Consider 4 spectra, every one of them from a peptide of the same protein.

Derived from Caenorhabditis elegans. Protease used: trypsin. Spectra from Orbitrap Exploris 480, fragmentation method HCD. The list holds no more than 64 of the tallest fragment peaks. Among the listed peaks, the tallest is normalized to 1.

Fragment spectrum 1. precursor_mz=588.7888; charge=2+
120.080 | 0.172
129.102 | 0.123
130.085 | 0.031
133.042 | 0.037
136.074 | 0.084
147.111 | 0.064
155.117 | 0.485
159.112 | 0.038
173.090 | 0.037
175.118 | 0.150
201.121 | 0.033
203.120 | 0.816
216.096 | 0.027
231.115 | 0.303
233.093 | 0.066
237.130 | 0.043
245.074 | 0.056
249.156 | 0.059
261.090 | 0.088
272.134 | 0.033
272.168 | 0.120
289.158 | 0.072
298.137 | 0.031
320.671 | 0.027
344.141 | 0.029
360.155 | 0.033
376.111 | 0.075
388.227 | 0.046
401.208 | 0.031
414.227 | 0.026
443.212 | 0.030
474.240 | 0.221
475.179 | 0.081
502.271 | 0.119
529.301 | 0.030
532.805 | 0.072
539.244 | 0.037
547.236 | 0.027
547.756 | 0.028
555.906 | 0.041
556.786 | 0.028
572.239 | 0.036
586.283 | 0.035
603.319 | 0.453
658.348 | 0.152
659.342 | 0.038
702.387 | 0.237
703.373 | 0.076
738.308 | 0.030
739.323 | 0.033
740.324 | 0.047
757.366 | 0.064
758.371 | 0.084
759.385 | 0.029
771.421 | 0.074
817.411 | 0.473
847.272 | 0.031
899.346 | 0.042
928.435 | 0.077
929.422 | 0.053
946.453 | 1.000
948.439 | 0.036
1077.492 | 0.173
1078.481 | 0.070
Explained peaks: 175.118 = y1; 289.158 = y2; 388.227 = y3; 502.271 = y4; 603.319 = y5; 702.387 = y6; 817.411 = y7; 946.453 = y8; 1077.492 = y9; 539.244 = y9²⁺; 231.115 = b2; 360.155 = b3; 475.179 = b4; 272.134 = y2-NH3; 586.283 = y5-NH3; 928.435 = y8-H2O; 929.422 = y8-NH3; 203.120 = a2; 201.121 = int. VT; 216.096 = int. TN; 233.093 = int. ME-CO; 245.074 = int. ED; 261.090 = int. ME; 344.141 = int. EDV
Rank 1: VMEDVTNVNR - firm

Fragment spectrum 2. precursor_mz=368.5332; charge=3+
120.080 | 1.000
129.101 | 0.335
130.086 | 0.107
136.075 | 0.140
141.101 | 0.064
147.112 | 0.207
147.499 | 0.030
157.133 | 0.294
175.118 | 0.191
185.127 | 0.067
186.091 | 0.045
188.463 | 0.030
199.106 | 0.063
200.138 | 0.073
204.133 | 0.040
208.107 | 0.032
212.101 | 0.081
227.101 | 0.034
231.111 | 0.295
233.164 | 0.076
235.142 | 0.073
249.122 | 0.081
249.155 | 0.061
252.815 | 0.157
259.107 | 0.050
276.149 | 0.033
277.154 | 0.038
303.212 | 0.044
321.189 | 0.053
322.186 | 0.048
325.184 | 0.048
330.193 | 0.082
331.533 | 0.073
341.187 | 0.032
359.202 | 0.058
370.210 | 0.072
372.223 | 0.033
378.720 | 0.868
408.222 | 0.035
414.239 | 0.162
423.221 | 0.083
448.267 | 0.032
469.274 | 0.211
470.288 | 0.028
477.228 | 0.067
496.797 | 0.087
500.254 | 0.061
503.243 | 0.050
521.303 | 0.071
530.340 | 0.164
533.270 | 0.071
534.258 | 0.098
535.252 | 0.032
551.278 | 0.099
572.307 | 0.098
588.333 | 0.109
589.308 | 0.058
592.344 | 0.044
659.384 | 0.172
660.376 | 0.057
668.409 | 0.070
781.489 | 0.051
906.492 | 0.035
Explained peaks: 175.118 = y1; 303.212 = y2; 530.340 = y4; 659.384 = y5; 330.193 = y5²⁺; 378.720 = y6²⁺; 252.815 = y6³⁺; 414.239 = y7²⁺; 200.138 = y3-NH3²⁺; 321.189 = y5-H2O²⁺; 370.210 = y6-NH3²⁺; 259.107 = b2-H2O; 249.122 = a2; 199.106 = int. PE-CO; 227.101 = int. PE; 120.080 = immonium F
Rank 1: EFAPENLKR - firm

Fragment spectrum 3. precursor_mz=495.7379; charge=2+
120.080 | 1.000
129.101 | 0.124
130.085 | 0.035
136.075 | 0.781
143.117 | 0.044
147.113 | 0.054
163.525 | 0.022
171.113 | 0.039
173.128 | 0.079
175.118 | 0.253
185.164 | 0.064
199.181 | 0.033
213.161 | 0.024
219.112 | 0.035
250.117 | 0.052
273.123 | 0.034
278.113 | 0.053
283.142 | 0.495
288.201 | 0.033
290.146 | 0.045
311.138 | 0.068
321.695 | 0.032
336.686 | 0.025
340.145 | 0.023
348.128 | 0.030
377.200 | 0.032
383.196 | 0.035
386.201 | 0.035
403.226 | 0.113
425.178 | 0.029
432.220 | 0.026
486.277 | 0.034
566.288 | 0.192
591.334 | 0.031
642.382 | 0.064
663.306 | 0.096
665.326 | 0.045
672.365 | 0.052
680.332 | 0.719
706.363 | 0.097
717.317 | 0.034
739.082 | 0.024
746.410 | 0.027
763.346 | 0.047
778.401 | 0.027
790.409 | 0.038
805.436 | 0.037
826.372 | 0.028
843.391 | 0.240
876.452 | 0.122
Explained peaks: 175.118 = y1; 290.146 = y2; 403.226 = y3; 566.288 = y4; 680.332 = y5; 843.391 = y6; 311.138 = b2; 425.178 = b3; 386.201 = y3-NH3; 663.306 = y5-NH3; 826.372 = y6-NH3; 283.142 = a2; 250.117 = int. YN-CO; 278.113 = int. YN; 120.080 = immonium F; 136.075 = immonium Y
Rank 1: FYNYIDR - firm

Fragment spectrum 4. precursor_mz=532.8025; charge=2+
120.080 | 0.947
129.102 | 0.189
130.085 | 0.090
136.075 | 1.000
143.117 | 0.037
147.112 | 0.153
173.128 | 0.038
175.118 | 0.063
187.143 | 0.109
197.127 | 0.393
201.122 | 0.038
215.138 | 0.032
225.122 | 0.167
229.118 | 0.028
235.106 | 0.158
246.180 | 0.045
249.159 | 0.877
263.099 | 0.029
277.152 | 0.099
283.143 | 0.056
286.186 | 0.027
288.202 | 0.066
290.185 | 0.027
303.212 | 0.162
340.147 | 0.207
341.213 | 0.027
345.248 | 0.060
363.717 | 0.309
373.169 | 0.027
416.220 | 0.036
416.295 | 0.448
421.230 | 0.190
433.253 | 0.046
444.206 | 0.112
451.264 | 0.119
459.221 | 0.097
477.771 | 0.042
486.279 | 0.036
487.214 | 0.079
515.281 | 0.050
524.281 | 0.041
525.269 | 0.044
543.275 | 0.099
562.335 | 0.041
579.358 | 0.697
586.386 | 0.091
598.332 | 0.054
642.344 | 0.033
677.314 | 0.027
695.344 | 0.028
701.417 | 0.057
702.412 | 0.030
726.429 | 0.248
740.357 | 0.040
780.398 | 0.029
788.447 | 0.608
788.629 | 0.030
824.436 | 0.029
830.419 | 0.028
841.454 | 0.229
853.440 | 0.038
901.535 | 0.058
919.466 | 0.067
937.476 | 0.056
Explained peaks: 147.112 = y1; 246.180 = y2; 345.248 = y3; 586.386 = y6; 701.417 = y7; 788.447 = y8; 901.535 = y9; 451.264 = y9²⁺; 277.152 = b2; 129.102 = y1-H2O; 130.085 = y1-NH3; 249.159 = a2; 524.281 = precursor-NH3²⁺; 373.169 = int. ISDG; 136.075 = immonium Y
Rank 1: YISDGLAVVK - firm

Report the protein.
Histone acetyltransferase type B catalytic subunit (hat-1, Q21484).

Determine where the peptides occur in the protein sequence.
VMEDVTNVNR (2-11), YISDGLAVVK (15-24), FYNYIDR (214-220), EFAPENLKR (286-294).

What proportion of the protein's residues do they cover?
9% (36 of 411 residues).